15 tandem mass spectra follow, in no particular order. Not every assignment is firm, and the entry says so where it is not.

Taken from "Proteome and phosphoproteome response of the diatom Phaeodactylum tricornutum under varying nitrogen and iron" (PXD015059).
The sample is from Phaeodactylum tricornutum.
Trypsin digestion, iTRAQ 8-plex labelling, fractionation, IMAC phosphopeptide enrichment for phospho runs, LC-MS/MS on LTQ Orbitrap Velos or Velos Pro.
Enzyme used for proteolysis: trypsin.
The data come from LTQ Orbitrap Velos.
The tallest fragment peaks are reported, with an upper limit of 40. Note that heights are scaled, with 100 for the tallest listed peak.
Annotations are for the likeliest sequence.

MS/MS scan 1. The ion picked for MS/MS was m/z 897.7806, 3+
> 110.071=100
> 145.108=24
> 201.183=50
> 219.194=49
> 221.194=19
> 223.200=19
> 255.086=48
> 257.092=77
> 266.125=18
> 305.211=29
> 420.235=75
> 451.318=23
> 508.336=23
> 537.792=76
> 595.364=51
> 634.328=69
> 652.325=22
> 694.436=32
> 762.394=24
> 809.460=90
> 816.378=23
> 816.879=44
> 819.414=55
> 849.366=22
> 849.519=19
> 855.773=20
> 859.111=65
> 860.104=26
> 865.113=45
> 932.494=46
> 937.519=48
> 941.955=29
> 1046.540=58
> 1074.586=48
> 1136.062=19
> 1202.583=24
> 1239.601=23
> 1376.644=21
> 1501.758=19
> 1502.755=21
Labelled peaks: 110.071: immonium H, 809.460: y5, 537.792: y7^2, 420.235: b1, 634.328: b3, 1046.540: b8, 819.414: b6, 595.364: y3, 1074.586: y7, 937.519: y6, 932.494: b7, 865.113: precursor-H3PO4^3, 694.436: y4, 305.211: whole tag, 762.394: b5, 1202.583: b10-H3PO4, 508.336: y2, 451.318: y1, 266.125: internal HQ
Best match: [iTRAQ8plex]-DVN[Deamidated]GAGINS[Phospho]SFAVHQDVSGK[iTRAQ8plex] (very likely)

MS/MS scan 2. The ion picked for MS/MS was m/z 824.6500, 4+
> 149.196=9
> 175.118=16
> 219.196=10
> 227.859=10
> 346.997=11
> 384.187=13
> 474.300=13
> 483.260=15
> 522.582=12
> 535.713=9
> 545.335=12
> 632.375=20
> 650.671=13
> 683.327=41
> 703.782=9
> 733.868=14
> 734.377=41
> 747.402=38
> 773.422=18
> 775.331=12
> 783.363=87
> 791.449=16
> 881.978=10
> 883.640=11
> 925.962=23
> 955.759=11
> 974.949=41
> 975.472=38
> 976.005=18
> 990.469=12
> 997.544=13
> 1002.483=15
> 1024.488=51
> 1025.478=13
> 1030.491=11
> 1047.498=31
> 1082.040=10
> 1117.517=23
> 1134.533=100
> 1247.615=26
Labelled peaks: 1134.533: y11, 783.363: b8^2, 1024.488: b13^2, 734.377: b8-H3PO4^2, 974.949: b12^2, 747.402: y7, 1047.498: y10, 1247.615: y12, 925.962: b12-H3PO4^2, 1117.517: y11-NH3, 632.375: y6, 175.118: y1, 384.187: internal PTAN, 474.300: y4, 990.469: y9, 545.335: y5
Best match: [iTRAQ8plex]-S[Phospho]DSESENK[iTRAQ8plex]PTANVISGNEDSASLVR with an M+1 precursor (toss-up) or [iTRAQ8plex]-SDS[Phospho]ESENK[iTRAQ8plex]PTANVISGNEDSASLVR with an M+1 precursor (long shot) or [iTRAQ8plex]-SDSES[Phospho]ENK[iTRAQ8plex]PTANVISGNEDSASLVR with an M+1 precursor (long shot)
The peaks do not settle the modification site.
Protein: HSF-type DNA-binding domain-containing protein (PTTT1_LOCUS31427, A0A8J9T8X4); Protein's organism: Phaeodactylum tricornutum

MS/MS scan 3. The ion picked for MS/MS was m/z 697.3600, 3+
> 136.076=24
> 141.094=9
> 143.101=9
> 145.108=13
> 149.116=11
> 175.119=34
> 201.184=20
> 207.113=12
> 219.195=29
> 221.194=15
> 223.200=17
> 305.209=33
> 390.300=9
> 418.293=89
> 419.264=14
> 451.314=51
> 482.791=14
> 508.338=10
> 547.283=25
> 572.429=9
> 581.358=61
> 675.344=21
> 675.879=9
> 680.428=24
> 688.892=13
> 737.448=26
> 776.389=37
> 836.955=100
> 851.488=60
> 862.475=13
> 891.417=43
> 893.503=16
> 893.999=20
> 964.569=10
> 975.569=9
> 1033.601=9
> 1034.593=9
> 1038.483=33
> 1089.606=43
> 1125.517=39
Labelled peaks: 418.293: b1, 581.358: b2, 851.488: b5, 891.417: y8, 1125.517: y10, 776.389: y7, 175.119: y1, 1038.483: y9, 737.448: b4, 547.283: y5, 136.076: immonium Y, 680.428: b3, 675.344: y6, 964.569: b6, 390.300: a1, 1033.601: b7-H2O
Best match: [iTRAQ8plex]-LYVGNLSFDTQEGSVR with an M+1 precursor (near certain)
Protein: RRM domain-containing protein (PTTT1_LOCUS54228, A0A8J9SJB2); Protein's organism: Phaeodactylum tricornutum

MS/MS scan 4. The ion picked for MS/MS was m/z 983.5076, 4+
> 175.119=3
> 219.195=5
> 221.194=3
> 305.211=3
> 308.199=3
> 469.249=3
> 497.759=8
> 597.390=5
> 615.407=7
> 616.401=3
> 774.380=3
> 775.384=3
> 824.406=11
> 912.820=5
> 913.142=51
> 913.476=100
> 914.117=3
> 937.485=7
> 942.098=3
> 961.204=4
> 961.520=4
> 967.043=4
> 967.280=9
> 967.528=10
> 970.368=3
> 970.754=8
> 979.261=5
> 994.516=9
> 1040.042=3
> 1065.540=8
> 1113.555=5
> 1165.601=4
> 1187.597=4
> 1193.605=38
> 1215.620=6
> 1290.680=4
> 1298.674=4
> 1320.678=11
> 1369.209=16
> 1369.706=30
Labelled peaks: 913.476: y22^3 13C, 913.142: y22^3, 1369.706: y22^2 13C, 1369.209: y22^2, 1320.678: y21^2, 1215.620: y19^2, 1113.555: y17^2, 979.261: precursor-NH3^4, 1298.674: y8, 1040.042: y16^2, 175.119: y1, 308.199: internal PPL, 305.211: whole tag
Best match: [iTRAQ8plex]-FEDELGAQPPLGFFDPLGLVADGDQEK[iTRAQ8plex]FDR (toss-up)

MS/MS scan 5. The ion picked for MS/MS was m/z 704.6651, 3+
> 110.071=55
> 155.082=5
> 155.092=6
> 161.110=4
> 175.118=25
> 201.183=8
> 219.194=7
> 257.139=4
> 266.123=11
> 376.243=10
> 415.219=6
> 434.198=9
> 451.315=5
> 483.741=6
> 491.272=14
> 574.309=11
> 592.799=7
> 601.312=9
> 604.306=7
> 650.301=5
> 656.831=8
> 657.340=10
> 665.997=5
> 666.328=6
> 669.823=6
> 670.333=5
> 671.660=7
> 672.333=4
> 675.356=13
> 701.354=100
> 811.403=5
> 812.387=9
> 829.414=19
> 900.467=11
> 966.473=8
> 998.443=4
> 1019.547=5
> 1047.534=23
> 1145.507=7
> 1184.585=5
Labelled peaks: 701.354: y7, 110.071: immonium H, 175.118: y1, 1047.534: b8-H3PO4, 829.414: y8, 491.272: b2, 675.356: b4-H3PO4, 266.123: internal HQ, 900.467: b7-H3PO4, 574.309: b3-H2O, 376.243: b1, 812.387: y8-NH3, 434.198: y4, 966.473: y9, 656.831: b10-H3PO4^2, 1145.507: b8, 592.799: y11^2, 604.306: y6, 669.823: y13^2, 415.219: y8^2, 483.741: y9^2, 811.403: y8-H2O, 1184.585: y11, 155.082: internal PG, 998.443: b7
Best match: [iTRAQ8plex]-ADTT[Phospho]PGAFHQPGIGSDR with an M+1 precursor (toss-up) or [iTRAQ8plex]-ADT[Phospho]TPGAFHQPGIGSDR with an M+1 precursor (toss-up)
The peaks do not settle the modification site.
Protein: Uncharacterized protein (PHATRDRAFT_42738, B7FPD0); Protein's organism: Phaeodactylum tricornutum

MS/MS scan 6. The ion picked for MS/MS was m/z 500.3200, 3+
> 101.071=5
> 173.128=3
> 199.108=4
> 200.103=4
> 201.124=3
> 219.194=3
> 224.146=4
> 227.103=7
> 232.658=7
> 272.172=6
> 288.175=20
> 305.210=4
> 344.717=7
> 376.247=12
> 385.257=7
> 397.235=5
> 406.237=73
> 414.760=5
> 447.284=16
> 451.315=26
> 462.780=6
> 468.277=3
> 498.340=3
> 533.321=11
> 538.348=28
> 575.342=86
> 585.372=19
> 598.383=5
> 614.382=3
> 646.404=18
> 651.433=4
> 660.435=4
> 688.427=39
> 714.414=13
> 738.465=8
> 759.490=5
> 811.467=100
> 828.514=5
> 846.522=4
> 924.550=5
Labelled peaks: 538.348: y2, 451.315: y1, 646.404: b3, 533.321: b2, 738.465: y4, 828.514: b5-H2O, 759.490: b4, 846.522: b5, 305.210: whole tag, 651.433: y3
Best match: [iTRAQ8plex]-DLILSLSK[iTRAQ8plex] with an M+2 precursor (toss-up) or [iTRAQ8plex]-DLLLSLSK[iTRAQ8plex] with an M+2 precursor (toss-up)
These differ only by I and L, which have the same mass.

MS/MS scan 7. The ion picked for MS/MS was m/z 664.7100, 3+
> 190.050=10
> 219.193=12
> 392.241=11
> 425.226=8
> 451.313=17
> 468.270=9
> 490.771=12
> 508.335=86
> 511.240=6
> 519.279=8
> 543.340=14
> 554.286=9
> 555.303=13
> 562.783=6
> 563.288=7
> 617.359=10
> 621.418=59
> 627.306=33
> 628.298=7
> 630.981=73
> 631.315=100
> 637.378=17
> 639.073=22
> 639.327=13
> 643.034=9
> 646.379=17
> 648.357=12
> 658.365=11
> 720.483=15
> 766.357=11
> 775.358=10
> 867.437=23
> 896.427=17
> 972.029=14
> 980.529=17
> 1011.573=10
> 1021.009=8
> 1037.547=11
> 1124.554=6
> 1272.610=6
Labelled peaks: 508.335: y2, 621.418: y3, 867.437: b5, 451.313: y1, 980.529: b6, 720.483: y4, 555.303: b2, 1037.547: b7, 658.365: precursor-H2O^3, 1011.573: y7, 468.270: b1, 643.034: precursor-CH4SO^3
Best match: [iTRAQ8plex]-YSPSQIGSM[Oxidation]VLGK[iTRAQ8plex] with an M+1 precursor (near certain)
Protein: Heat shock protein 70 (PTTT1_LOCUS3339, A0A8J9X113); Protein's organism: Phaeodactylum tricornutum

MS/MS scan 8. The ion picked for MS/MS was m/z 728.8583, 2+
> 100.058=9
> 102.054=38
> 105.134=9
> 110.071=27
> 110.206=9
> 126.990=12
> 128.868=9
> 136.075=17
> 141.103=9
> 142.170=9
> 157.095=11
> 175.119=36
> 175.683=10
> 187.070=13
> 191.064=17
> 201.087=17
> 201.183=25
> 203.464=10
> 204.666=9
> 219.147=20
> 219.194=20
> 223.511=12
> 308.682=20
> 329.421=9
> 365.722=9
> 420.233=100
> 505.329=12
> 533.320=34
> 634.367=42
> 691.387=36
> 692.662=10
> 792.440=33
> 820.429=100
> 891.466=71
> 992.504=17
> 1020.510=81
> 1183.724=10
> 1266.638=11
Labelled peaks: 820.429: b5, 420.233: b1, 1020.510: b7, 891.466: b6, 634.367: b3, 102.054: immonium E, 691.387: b4, 533.320: b2, 792.440: a5, 191.064: y2, 201.087: internal EA, 187.070: internal GE, 505.329: a2, 1266.638: b9, 157.095: internal VG
Best match: [iTRAQ8plex]-DLTGEAEFVGD (near certain)

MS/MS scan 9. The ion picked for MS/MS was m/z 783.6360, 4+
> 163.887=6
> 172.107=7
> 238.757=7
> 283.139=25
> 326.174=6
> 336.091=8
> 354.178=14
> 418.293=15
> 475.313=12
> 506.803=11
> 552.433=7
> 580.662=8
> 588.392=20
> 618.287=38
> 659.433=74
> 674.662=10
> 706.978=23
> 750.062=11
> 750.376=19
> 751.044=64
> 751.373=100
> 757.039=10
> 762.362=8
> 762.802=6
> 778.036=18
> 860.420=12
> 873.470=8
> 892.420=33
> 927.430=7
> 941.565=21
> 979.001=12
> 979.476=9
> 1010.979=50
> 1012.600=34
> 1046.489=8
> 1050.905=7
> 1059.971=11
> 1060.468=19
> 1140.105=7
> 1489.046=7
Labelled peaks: 659.433: b4, 1010.979: y21-H3PO4^2, 1012.600: b8, 892.420: y18^2, 283.139: internal PGQ, 706.978: y21^3, 941.565: b7, 588.392: b3, 1060.468: y21^2 13C, 418.293: b1, 860.420: y18-CH4SO^2, 475.313: b2, 1059.971: y21^2, 1046.489: y22-H3PO4^2, 336.091: internal PAS[Phospho]
Best match: [iTRAQ8plex]-LGLAPGQAPAS[Phospho]PSGASTSYAGM[Oxidation]APTSARR with an M+1 precursor (very likely)
Protein: Uncharacterized protein (PHATRDRAFT_40158, B7GAM6); Protein's organism: Phaeodactylum tricornutum

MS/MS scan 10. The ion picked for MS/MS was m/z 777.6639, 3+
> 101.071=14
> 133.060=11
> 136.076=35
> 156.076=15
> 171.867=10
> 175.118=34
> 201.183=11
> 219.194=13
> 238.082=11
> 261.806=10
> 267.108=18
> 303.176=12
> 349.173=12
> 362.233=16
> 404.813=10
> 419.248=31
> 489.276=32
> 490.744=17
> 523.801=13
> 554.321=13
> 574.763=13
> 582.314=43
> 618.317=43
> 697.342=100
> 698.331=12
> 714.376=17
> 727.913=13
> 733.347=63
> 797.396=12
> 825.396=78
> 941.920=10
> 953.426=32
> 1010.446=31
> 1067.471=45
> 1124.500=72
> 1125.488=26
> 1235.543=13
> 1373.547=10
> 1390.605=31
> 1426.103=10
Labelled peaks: 697.342: b4, 825.396: b5, 1124.500: y11, 733.347: y6, 1067.471: y10, 618.317: y5, 582.314: b3, 136.076: immonium Y, 175.118: y1, 489.276: y4, 953.426: y8, 1010.446: y9, 419.248: b2, 362.233: b1, 101.071: immonium Q, 554.321: a3, 303.176: y2
Best match: [iTRAQ8plex]-GGYDQS[Phospho]SQGGGGYDQ[Deamidated]SVQR (very likely)
Protein: Uncharacterized protein (PTTT1_LOCUS5717, A0A8J9SW73); Protein's organism: Phaeodactylum tricornutum

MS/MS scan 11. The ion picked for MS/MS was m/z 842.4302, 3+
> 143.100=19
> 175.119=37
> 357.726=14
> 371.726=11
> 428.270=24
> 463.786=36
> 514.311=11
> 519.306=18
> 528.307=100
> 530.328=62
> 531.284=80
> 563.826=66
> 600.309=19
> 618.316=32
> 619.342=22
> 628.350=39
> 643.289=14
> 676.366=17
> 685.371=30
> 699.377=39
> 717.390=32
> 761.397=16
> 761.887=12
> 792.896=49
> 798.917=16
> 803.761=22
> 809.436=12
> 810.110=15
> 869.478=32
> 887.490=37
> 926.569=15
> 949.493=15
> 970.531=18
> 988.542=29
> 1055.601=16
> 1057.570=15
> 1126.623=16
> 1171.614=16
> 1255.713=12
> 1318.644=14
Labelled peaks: 528.307: b7^2, 531.284: y5, 563.826: b8^2, 530.328: b2-H2O, 699.377: y7-H2O, 628.350: b9^2, 175.119: y1, 887.490: y9, 463.786: b6^2, 869.478: y9-H2O, 618.316: y6, 717.390: y7, 685.371: b10^2, 988.542: y10, 428.270: b5^2, 619.342: b9-H2O^2, 600.309: y6-H2O, 519.306: b7-H2O^2, 970.531: y10-H2O, 676.366: b10-H2O^2, 798.917: b13-H3PO4^2, 1171.614: y12-H3PO4, 1055.601: b7, 926.569: b6, 1057.570: y11-H3PO4, 1255.713: b9, 809.436: precursor-H3PO4^3, 371.726: b4^2
Best match: [iTRAQ8plex]-RSPPLAEAENS[Phospho]TGIVSPSTAR with an M+1 precursor (likely) or [iTRAQ8plex]-RSPPLAEAENST[Phospho]GIVSPSTAR with an M+1 precursor (long shot) or [iTRAQ8plex]-RSPPLAEAENSTGIVS[Phospho]PSTAR with an M+1 precursor (long shot)
The peaks do not settle the modification site.
Protein: Uncharacterized protein (PHATRDRAFT_42689, B7FP70); Protein's organism: Phaeodactylum tricornutum

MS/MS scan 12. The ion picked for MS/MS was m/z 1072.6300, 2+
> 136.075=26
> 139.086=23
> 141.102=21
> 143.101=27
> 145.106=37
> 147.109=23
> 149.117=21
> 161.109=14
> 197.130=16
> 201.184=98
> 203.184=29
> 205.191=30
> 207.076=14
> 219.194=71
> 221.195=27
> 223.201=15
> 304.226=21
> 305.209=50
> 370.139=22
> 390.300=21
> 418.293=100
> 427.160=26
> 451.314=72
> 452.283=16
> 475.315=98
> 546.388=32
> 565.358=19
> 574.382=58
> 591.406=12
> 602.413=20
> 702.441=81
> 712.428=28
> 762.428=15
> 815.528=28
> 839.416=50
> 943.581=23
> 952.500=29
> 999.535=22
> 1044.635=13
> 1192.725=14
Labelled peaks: 418.293: b1, 475.315: b2, 702.441: b4, 451.314: y1, 574.382: b3, 305.209: whole tag, 546.388: a3, 815.528: b5, 712.428: y3, 943.581: b6, 999.535: y6, 390.300: a1, 565.358: y2, 1044.635: b7
Best match: [iTRAQ8plex]-LGVQLQTVATDFNK[iTRAQ8plex] with an M+2 precursor (near certain)
Protein: Proteasome subunit beta (PHATRDRAFT_30003, B7G8Z3); Protein's organism: Phaeodactylum tricornutum

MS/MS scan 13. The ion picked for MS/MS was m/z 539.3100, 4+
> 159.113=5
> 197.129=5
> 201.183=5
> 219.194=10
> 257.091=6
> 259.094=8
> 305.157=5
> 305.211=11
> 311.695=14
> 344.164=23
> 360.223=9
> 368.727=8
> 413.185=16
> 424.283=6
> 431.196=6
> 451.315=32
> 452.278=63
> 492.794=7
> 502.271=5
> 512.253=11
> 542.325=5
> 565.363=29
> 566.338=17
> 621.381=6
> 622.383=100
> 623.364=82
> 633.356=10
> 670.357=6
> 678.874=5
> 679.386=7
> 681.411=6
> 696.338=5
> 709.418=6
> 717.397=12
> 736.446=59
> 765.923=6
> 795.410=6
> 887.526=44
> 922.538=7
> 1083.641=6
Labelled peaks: 622.383: b3, 623.364: y3, 452.278: b1, 736.446: y4, 887.526: b6, 451.315: y1, 565.363: b2, 344.164: internal PVM[Oxidation], 566.338: y2, 717.397: y11^2, 305.211: whole tag, 512.253: internal PAPVM[Oxidation], 633.356: y9^2, 368.727: y4^2, 922.538: y6, 431.196: internal PVM[Oxidation]S, 1083.641: b8, 424.283: a1, 765.923: y12^2, 197.129: internal PV
Best match: [iTRAQ8plex]-FIGPPAPVM[Oxidation]SVLGDK[iTRAQ8plex] with an M+2 precursor (near certain)
Protein: Acetyl-coa carboxylase (ACC1, B7G7S4); Protein's organism: Phaeodactylum tricornutum

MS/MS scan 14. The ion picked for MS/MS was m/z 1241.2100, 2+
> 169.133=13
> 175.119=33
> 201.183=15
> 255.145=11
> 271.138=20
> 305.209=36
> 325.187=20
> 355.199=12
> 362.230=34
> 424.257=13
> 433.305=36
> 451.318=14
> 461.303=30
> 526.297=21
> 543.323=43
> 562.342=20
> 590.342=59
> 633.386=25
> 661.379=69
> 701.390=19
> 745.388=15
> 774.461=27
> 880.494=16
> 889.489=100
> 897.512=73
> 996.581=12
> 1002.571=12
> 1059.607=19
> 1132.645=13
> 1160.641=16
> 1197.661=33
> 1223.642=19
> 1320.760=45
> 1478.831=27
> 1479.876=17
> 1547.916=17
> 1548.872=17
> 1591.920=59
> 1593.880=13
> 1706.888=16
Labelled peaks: 889.489: b6, 897.512: y9, 661.379: b4, 1591.920: y16, 590.342: b3, 1320.760: y13, 543.323: y5, 305.209: whole tag, 433.305: a2, 362.230: b1, 175.119: y1, 461.303: b2, 1478.831: y15, 774.461: b5, 633.386: a4, 526.297: y5-NH3, 325.187: internal PIN, 562.342: a3, 1059.607: b8, 701.390: y7, 1160.641: b9, 880.494: y9-NH3, 424.257: internal PINV, 1132.645: a9, 355.199: internal PVGT, 1002.571: b7, 996.581: y10
Best match: [iTRAQ8plex]-GVEAIDLGTPINVPVGTPTLGR with an M+1 precursor (near certain)
Protein: ATP synthase subunit beta, chloroplastic (atpB, A0T0D2); Protein's organism: Phaeodactylum tricornutum

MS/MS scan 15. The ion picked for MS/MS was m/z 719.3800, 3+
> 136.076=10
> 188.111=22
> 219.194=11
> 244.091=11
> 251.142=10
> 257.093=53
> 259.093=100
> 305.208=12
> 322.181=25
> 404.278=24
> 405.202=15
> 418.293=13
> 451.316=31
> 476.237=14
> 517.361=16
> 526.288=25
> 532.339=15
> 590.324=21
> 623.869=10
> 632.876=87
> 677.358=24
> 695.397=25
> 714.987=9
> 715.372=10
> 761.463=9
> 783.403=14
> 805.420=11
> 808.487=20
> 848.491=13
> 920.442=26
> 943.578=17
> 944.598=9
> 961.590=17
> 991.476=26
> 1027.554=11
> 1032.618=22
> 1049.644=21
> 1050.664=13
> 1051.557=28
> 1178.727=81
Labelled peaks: 1051.557: b6, 991.476: y10, 920.442: y9, 695.397: b3, 677.358: y7, 404.278: b1, 590.324: y6, 808.487: b4, 532.339: b2, 805.420: y8, 136.076: immonium Y
Best match: [iTRAQ8plex]-VQYLQDLADQSGSGTIR with an M+1 precursor (near certain)
Protein: NAD-dependent epimerase/dehydratase domain-containing protein (PTTT1_LOCUS32753, A0A8J9S9Z5); Protein's organism: Phaeodactylum tricornutum